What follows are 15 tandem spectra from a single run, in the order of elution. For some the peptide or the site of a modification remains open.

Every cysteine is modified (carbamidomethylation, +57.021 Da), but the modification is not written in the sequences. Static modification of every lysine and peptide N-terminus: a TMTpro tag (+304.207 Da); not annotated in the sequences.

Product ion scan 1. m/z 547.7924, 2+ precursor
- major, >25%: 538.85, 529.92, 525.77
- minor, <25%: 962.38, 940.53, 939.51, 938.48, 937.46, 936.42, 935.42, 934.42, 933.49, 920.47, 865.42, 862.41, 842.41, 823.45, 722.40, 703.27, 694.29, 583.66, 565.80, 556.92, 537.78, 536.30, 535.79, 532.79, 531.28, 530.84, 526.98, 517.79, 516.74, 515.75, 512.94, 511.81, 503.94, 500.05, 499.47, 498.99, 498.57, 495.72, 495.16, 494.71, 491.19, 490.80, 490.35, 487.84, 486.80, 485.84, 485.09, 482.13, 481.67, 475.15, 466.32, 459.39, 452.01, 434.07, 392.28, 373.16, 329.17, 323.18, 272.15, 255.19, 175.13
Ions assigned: [(175.13, "y1"), (255.19, "y2-NH3"), (272.15, "y2"), (373.16, "y3"), (392.28, "b1"), (538.85, "p-H2O(2+)"), (722.40, "b4"), (823.45, "b5"), (920.47, "b6")]
Call: SSNETPR - 95%

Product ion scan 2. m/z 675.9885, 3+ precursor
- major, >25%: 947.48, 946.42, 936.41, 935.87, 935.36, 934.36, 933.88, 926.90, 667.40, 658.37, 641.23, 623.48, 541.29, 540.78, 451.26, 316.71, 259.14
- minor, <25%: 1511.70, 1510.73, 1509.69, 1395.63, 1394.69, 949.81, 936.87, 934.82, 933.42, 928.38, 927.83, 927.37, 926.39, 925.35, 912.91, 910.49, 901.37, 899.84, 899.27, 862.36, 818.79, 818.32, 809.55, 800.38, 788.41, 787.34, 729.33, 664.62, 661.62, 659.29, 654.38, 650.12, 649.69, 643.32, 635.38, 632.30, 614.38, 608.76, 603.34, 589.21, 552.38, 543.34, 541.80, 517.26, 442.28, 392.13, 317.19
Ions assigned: [(259.14, "y4(2+)"), (316.71, "y5(2+)"), (392.13, "b1"), (442.28, "y3-H2O"), (517.26, "y4"), (540.78, "y9(2+)"), (603.34, "b3"), (614.38, "y5-H2O"), (632.30, "y5"), (643.32, "b4-NH3"), (729.33, "y6-H2O"), (787.34, "y7-NH3"), (788.41, "y7-NH3 iso1"), (818.32, "y15(2+)"), (862.36, "b14(2+)"), (926.90, "b15(2+)"), (946.42, "b7"), (947.48, "b7 iso1"), (1394.69, "b11"), (1395.63, "b11 iso1"), (1509.69, "b12")]
Call: SPNGNGDYLGDDGRER - 90%

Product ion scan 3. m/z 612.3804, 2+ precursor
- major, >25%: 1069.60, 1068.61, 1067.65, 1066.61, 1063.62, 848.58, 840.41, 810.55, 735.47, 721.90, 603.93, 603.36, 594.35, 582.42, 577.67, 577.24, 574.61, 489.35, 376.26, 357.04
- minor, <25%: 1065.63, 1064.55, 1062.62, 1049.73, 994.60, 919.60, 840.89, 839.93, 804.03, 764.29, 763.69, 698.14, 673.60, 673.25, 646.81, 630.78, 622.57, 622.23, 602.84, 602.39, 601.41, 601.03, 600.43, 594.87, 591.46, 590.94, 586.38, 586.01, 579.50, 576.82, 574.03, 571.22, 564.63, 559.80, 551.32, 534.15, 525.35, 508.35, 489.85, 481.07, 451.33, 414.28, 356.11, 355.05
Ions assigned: [(376.26, "b1"), (414.28, "y4"), (489.35, "b2"), (551.32, "y5"), (602.39, "b3"), (603.36, "p-H2O(2+)"), (622.23, "y6"), (673.60, "b4"), (735.47, "y7"), (810.55, "b5"), (848.58, "y8"), (1049.73, "b8")]
Call: AILAHPAAR - 99%

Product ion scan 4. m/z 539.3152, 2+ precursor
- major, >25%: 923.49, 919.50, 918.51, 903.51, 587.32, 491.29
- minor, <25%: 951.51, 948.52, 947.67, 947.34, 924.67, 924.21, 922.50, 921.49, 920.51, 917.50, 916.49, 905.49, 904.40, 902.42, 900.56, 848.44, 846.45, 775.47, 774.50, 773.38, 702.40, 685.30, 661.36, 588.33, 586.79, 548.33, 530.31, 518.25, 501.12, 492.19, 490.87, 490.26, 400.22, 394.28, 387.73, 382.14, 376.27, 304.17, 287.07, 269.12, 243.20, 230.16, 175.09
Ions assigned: [(175.09, "y1"), (287.07, "y2-NH3"), (304.17, "y2"), (376.27, "b1"), (400.22, "y3-NH3"), (491.29, "b2"), (492.19, "b2 iso1"), (587.32, "y5"), (588.33, "y5 iso1"), (661.36, "b4"), (702.40, "y6"), (774.50, "b5"), (775.47, "b5 iso1"), (903.51, "b6"), (904.40, "b6 iso1")]
Call: ADGLLER - 50% or ADGILER - 50%
Leucine and isoleucine cannot be told apart here.

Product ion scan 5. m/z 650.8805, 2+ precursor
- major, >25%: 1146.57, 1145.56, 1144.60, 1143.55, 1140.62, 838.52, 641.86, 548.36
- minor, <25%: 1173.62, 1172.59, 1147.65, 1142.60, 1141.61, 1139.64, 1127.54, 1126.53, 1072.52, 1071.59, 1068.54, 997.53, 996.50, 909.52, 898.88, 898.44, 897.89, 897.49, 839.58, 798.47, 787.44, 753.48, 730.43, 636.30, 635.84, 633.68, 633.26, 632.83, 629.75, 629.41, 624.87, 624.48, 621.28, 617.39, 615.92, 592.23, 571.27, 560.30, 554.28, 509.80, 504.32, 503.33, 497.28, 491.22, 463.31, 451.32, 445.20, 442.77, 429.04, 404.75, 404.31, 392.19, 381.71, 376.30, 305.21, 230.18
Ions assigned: [(392.19, "b1"), (445.20, "b2-H2O"), (463.31, "b2"), (497.28, "y4-NH3"), (554.28, "y5-NH3"), (560.30, "b3"), (571.27, "y5"), (617.39, "b4"), (641.86, "p-H2O(2+)"), (730.43, "b5"), (787.44, "b6"), (838.52, "y8"), (839.58, "y8 iso1"), (909.52, "y9"), (1126.53, "b9"), (1127.54, "b9 iso1")]
Call: SAPGLGPLER - 99%

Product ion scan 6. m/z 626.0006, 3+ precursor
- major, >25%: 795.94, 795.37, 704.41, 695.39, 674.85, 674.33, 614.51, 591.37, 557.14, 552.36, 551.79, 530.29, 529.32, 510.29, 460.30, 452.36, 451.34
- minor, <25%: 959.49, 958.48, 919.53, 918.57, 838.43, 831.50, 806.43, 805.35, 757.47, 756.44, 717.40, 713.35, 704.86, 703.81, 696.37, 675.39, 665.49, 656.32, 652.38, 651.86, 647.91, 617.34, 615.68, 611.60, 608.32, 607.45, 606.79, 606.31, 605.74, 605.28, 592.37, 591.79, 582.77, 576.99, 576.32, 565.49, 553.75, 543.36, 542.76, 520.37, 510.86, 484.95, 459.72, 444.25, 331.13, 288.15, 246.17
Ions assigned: [(246.17, "y2"), (529.32, "y5"), (551.79, "b7-H2O(2+)"), (591.37, "a3"), (674.85, "b9(2+)"), (756.44, "y7"), (805.35, "b4"), (918.57, "b5"), (958.48, "y9")]
Call: AENWITTQVPADAR - 90%

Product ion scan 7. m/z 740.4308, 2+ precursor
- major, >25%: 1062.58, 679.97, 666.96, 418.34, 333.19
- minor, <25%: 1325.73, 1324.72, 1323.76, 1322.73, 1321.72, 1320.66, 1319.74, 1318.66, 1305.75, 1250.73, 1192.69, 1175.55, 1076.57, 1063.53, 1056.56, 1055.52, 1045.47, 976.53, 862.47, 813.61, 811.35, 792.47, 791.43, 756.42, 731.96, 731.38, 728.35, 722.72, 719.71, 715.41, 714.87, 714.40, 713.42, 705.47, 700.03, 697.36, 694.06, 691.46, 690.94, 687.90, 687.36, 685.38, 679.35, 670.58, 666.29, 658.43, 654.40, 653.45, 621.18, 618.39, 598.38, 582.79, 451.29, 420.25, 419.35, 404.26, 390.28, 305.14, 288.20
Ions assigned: [(288.20, "y2"), (390.28, "a1"), (418.34, "b1"), (756.42, "b5"), (813.61, "b6"), (976.53, "b7"), (1062.58, "y10"), (1192.69, "b9"), (1305.75, "b10")]
Call: IPGALGYSELR - 95%

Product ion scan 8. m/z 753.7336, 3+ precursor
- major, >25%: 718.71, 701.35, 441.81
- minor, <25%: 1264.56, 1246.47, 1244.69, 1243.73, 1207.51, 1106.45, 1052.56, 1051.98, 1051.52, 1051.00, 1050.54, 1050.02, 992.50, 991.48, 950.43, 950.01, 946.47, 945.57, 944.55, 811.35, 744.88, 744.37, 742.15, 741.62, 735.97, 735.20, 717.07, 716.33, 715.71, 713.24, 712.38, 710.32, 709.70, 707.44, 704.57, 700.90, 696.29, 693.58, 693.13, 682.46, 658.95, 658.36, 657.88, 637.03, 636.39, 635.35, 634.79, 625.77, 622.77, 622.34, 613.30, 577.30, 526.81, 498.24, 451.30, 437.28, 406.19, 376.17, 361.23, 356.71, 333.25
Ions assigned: [(361.23, "y2"), (441.81, "b6(2+)"), (498.24, "b7(2+)"), (577.30, "b9(2+)"), (613.30, "b3"), (634.79, "b10(2+)"), (712.38, "b4"), (811.35, "b5"), (950.01, "b16(2+)"), (991.48, "y8"), (992.50, "y8 iso1"), (1106.45, "y9"), (1207.51, "y10"), (1264.56, "y11")]
Call: NGHVVALGTDPGTFIDWR - 99%

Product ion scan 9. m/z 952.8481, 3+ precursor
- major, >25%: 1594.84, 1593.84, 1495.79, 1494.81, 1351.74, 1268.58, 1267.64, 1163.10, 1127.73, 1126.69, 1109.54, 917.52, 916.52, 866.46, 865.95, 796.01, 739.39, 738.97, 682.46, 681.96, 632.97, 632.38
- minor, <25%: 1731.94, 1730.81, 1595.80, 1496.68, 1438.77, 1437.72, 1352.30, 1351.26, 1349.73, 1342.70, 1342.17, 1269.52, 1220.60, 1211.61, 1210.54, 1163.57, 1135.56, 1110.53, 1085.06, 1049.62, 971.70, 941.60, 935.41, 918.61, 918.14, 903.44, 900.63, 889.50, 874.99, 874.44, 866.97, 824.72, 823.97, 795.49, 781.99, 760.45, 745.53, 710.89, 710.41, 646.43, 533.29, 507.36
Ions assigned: [(507.36, "b7(2+)"), (533.29, "b2"), (632.38, "b9(2+)"), (646.43, "b3"), (681.96, "b10(2+)"), (710.41, "b11(2+) or y13-H2O(2+)"), (738.97, "b12(2+) or y14-H2O(2+)"), (745.53, "b4"), (760.45, "y6"), (795.49, "b13(2+)"), (823.97, "b14(2+)"), (865.95, "y16(2+)"), (874.44, "b15(2+)"), (889.50, "y7"), (903.44, "b16(2+)"), (916.52, "b6"), (917.52, "b6 iso1"), (1085.06, "b19(2+)"), (1109.54, "y9"), (1110.53, "y9 iso1"), (1126.69, "b8"), (1127.73, "b8 iso1"), (1135.56, "b20(2+)"), (1163.10, "y22(2+)"), (1210.54, "y10"), (1220.60, "y23(2+)"), (1267.64, "y11"), (1342.17, "b23(2+)"), (1437.72, "y13"), (1438.77, "y13 iso1"), (1494.81, "y14"), (1593.84, "y15"), (1730.81, "y16"), (1731.94, "y16 iso1")]
Call: LDLVGNPIHVGGIGTGYEATLHYR - 99%

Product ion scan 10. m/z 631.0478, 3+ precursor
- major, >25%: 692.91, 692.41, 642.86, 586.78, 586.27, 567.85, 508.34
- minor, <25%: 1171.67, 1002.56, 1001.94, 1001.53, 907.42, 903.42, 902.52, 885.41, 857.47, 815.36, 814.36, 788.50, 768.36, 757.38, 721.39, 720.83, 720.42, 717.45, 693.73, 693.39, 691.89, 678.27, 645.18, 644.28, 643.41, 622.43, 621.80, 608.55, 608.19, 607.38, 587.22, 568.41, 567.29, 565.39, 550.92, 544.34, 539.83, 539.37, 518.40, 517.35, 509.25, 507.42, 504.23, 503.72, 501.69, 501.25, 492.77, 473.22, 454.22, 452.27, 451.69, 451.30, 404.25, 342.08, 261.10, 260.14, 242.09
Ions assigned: [(404.25, "b1"), (451.30, "y1"), (508.34, "y2"), (509.25, "y2 iso1"), (517.35, "b2"), (518.40, "b2 iso1"), (550.92, "b7(2+)"), (586.27, "b8(2+)"), (607.38, "y3"), (608.19, "y3 iso1"), (642.86, "b9(2+)"), (692.41, "b10(2+)"), (720.42, "y4"), (720.83, "b11(2+)"), (857.47, "b5"), (902.52, "y6-NH3"), (903.42, "y6-NH3 iso1"), (1171.67, "b8")]
Call: VIPGWDQALVGK - 99%

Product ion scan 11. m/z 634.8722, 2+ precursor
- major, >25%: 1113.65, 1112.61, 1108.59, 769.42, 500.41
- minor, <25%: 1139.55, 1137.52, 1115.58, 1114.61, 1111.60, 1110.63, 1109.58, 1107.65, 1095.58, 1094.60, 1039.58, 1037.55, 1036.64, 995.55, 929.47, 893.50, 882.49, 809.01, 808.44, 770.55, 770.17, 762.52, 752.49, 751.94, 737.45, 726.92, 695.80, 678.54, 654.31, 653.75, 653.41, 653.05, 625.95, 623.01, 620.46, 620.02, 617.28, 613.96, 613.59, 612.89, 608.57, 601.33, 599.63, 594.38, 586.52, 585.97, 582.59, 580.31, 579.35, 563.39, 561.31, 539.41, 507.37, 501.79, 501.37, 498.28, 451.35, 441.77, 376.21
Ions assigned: [(376.21, "b1"), (500.41, "y4"), (501.37, "y4 iso1"), (507.37, "b2"), (625.95, "p-H2O(2+)"), (762.52, "y6"), (769.42, "b4"), (882.49, "b5"), (893.50, "y7"), (995.55, "b6"), (1094.60, "b7"), (1095.58, "b7 iso1")]
Call: AMFDLLVR - 99%

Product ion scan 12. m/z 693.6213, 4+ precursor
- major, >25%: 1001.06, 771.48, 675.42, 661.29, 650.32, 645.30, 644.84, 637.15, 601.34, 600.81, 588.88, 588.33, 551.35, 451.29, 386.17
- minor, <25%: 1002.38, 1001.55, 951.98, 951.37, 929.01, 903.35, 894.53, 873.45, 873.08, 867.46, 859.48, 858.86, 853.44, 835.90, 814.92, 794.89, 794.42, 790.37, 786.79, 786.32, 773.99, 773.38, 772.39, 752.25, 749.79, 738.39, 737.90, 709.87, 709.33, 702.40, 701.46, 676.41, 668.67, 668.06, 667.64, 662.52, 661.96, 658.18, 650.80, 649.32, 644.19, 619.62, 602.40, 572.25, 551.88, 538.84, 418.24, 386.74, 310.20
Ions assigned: [(386.17, "y7(2+)"), (551.35, "b8(2+)"), (771.48, "y7"), (772.39, "y7 iso1"), (786.32, "y15(2+)"), (814.92, "b13(2+)"), (835.90, "y16(2+)"), (859.48, "b6"), (1001.06, "b17(2+)")]
Call: AEPTGVEIVVTDLSEGVPAEVAER - 90%

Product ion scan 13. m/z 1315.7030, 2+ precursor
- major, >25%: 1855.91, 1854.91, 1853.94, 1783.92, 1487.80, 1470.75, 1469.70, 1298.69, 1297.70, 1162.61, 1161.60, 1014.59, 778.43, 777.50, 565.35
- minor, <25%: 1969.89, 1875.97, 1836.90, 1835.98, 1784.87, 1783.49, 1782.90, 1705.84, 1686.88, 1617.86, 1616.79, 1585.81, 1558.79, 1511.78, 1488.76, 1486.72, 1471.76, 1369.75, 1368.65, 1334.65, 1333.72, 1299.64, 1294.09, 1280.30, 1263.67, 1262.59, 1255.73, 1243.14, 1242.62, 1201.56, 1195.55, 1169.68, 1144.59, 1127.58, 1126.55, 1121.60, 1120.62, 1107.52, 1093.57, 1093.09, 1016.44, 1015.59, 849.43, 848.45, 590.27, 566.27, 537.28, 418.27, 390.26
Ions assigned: [(390.26, "a1"), (418.27, "b1"), (537.28, "a2"), (565.35, "b2"), (566.27, "b2 iso1"), (590.27, "y5"), (777.50, "b4"), (778.43, "b4 iso1"), (848.45, "b5"), (849.43, "b5 iso1"), (1014.59, "y9"), (1015.59, "y9 iso1"), (1107.52, "y20(2+)"), (1144.59, "b8-NH3"), (1161.60, "b8"), (1262.59, "b9"), (1263.67, "b9 iso1"), (1297.70, "y11"), (1333.72, "b10"), (1334.65, "b10 iso1"), (1368.65, "y12"), (1469.70, "y13"), (1616.79, "b12"), (1782.90, "y16"), (1835.98, "y17-H2O"), (1836.90, "y17-NH3"), (1853.94, "y17")]
Call: LFPDAPTDTAPWPTLLWATGR - 90%

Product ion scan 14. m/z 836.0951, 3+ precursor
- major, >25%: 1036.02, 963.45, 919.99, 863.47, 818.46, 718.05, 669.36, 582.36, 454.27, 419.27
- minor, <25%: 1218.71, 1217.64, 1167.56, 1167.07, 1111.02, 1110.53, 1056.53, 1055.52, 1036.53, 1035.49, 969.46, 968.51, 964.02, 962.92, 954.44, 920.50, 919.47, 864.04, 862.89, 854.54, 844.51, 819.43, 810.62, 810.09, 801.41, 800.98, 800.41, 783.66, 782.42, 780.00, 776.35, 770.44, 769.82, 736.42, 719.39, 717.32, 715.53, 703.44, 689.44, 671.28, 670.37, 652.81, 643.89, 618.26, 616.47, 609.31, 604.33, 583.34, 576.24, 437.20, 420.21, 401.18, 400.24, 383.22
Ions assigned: [(419.27, "y3"), (420.21, "y3 iso1"), (582.36, "y4"), (616.47, "b3"), (643.89, "b9-H2O(2+)"), (652.81, "b9(2+)"), (669.36, "y5"), (670.37, "y5 iso1"), (715.53, "b4"), (769.82, "b11(2+)"), (782.42, "y6"), (818.46, "b12-H2O(2+)"), (844.51, "b5"), (862.89, "b13(2+)"), (919.47, "b14(2+)"), (962.92, "b15(2+)"), (968.51, "y8"), (969.46, "y8 iso1"), (1035.49, "b16-H2O(2+)"), (1055.52, "y9"), (1110.53, "b17(2+)"), (1167.07, "b18(2+)"), (1217.64, "b8"), (1218.71, "b8 iso1")]
Call: VLVVEDEESFSDALSYMLR - 90%

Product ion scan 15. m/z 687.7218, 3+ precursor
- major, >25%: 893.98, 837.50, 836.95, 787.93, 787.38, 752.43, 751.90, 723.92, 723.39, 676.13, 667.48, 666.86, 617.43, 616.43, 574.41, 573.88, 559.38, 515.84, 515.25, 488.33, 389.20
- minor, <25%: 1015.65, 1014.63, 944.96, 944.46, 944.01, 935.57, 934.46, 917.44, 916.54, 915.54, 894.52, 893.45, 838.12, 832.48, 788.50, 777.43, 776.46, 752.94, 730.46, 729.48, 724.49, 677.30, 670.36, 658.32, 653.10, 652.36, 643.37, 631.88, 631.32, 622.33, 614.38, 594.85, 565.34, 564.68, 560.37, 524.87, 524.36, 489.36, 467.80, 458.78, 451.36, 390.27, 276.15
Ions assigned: [(276.15, "y2"), (389.20, "y3"), (390.27, "y3 iso1"), (467.80, "b7(2+)"), (488.33, "y4"), (489.36, "y4 iso1"), (559.38, "y5"), (560.37, "y5 iso1"), (564.68, "y11(2+) or b9-H2O(2+)"), (573.88, "b9(2+)"), (616.43, "y6"), (617.43, "y6 iso1"), (631.32, "b10(2+)"), (643.37, "y13(2+)"), (666.86, "b11(2+)"), (723.39, "b12(2+)"), (729.48, "y7"), (751.90, "b13(2+)"), (776.46, "b5"), (777.43, "b5 iso1"), (787.38, "b14(2+)"), (836.95, "b15(2+)"), (893.98, "b16(2+)"), (915.54, "y9"), (916.54, "b7-H2O"), (917.44, "b7-H2O iso1"), (934.46, "b7"), (944.01, "b17(2+)"), (1014.63, "y10")]
Call: DADAVGTLVDALGAVITR - 99%

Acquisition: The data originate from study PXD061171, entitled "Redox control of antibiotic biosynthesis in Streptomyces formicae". The sample under study is from Streptomyces formicae. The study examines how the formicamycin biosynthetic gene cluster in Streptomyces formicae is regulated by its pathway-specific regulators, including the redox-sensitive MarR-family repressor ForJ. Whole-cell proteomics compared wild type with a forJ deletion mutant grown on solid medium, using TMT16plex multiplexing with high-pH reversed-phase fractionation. Conditions of this sample: material: whole-cell biomass; medium: SFM agar; time: 5 days growth. The protein sample was treated with trypsin for digestion. Measured on Orbitrap Eclipse (CID). Low-resolution MS/MS; allow 0.5 m/z on fragment masses.